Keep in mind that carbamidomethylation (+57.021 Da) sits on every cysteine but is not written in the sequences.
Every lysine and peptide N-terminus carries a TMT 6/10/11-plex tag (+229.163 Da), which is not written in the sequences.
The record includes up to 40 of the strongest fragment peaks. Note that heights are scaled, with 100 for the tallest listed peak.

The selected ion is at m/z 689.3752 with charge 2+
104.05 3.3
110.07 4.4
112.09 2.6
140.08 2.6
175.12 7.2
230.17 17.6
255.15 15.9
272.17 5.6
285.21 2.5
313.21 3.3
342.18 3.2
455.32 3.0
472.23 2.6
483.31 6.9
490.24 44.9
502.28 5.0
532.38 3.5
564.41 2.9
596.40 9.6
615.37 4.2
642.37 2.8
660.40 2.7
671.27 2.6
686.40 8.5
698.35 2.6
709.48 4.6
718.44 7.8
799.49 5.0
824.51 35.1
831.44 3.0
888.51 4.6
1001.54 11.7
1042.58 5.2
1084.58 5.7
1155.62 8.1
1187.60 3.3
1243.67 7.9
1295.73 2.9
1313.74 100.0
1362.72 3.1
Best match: M(ox)GLLLDMSPR
Estimated confidence: 0.99
Modified residues: oxidation on M1; Chemical formula: C56[13C]4H105N14[15N]O17S2; Precursor mass error: -0.0 ppm; Bonds covered: 6 of 9; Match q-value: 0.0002; Order taken from the database: G2-L3, L5-D6, M7-S8
Fragment ions:
| m/z | ion |
|---|---|
| 104.05 | immonium M |
| 112.09 | immonium R-NH3 |
| 175.12 | y1 |
| 230.17 | intact tag |
| 255.15 | y2-NH3 |
| 272.17 | y2 |
| 342.18 | y3-NH3 |
| 472.23 | y4-H2O |
| 483.31 | b3-CH4SO |
| 490.24 | y4 |
| 596.40 | b4-CH4SO |
| 660.40 | b4 |
| 709.48 | b5-CH4SO |
| 824.51 | b6-CH4SO |
| 831.44 | y7 |
| 888.51 | b6 |
| 1001.54 | y9 |
| 1042.58 | b8-CH4SO |

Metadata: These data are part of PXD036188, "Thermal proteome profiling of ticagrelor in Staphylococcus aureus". The biological material was derived from Staphylococcus aureus. Sample details: tmt mix: ticagrelor doses and temperatures (2D thermal proteome profiling). Peptides were produced with trypsin as the protease. Run on Q Exactive.